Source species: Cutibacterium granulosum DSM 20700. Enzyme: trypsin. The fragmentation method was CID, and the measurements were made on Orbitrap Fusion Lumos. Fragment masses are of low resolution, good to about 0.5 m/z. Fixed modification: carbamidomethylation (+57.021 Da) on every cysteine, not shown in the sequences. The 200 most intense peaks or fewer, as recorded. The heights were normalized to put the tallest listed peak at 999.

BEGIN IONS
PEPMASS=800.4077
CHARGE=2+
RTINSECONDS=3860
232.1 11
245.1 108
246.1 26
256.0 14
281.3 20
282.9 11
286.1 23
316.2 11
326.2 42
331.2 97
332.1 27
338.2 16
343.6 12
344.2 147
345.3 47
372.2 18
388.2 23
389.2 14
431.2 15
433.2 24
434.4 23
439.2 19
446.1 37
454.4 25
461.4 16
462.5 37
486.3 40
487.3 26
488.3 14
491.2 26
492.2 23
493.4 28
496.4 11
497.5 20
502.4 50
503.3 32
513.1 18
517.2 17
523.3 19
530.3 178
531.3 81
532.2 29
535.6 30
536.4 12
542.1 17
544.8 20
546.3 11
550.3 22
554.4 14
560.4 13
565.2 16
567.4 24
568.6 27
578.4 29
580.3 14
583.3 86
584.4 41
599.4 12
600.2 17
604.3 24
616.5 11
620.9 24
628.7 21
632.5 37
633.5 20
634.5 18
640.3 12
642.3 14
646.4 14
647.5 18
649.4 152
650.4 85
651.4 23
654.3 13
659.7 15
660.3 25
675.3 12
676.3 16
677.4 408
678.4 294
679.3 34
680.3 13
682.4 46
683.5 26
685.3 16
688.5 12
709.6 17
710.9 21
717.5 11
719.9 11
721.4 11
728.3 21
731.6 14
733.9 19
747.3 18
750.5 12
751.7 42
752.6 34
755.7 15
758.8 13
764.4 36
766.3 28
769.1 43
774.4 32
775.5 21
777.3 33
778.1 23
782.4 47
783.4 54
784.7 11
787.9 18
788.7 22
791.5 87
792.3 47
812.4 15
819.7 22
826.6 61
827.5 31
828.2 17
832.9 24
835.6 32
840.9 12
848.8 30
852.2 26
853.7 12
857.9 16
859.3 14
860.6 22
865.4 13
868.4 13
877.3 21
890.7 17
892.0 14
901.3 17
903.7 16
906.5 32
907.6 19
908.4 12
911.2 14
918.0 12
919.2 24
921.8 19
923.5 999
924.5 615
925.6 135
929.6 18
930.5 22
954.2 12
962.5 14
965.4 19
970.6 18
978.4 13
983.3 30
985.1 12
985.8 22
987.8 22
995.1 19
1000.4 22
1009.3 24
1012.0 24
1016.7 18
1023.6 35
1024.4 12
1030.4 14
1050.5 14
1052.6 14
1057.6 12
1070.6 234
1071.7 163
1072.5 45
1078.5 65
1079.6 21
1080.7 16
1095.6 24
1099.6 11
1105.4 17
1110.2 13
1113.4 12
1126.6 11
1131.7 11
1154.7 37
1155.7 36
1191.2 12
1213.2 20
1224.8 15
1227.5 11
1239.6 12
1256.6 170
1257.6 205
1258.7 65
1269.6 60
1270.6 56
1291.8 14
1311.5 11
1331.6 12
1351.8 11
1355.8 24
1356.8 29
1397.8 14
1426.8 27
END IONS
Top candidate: PFVWFPGSVHDGVR - secure, 99%
Modifications: none; Calculated mass: 1598.7994 Da; Share of listed intensity explained: 48%; Backbone bonds with an ion: 9 of 13; Observed mass: 1598.801 Da; Termini: one end was not made by the enzyme
Annotation: 245.1 -> b2, 326.2 -> b3-H2O, 331.2 -> y3, 344.2 -> b3, 530.3 -> b4, 531.3 -> b4 M+1, 583.3 -> y5, 584.4 -> y5 M+1, 649.4 -> a5, 677.4 -> b5, 682.4 -> y6, 683.5 -> y6 M+1, 774.4 -> b6, 775.5 -> b6 M+1, 791.5 -> precursor-H2O++, 906.5 -> y9-NH3, 907.6 -> y9-NH3 M+1, 923.5 -> y9, 924.5 -> y9 M+1, 1070.6 -> y10, 1071.7 -> y10 M+1, 1154.7 -> b10, 1256.6 -> y11, 1269.6 -> b11, 1270.6 -> b11 M+1, 1355.8 -> y12